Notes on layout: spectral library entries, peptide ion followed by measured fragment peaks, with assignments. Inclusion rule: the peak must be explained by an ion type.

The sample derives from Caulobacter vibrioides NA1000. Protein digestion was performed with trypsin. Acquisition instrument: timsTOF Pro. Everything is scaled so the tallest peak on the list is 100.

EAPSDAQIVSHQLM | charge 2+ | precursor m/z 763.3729
482.186	9	b5-H2O
499.214	8	int(PSDAQ)
500.194	3	b5
553.229	10	b6-H2O
571.236	4	b6
612.291	6	int(PSDAQI)
615.286	17	y5
632.299	4	b12++
654.816	5	y12-NH3++
681.289	5	b7-H2O
699.289	6	b7
714.358	13	y6
794.367	3	b8-H2O
827.438	9	y7
955.496	10	y8
1026.538	6	y9
1245.581	7	b12-H2O
1325.646	100	y12
Posterior probability: 0.99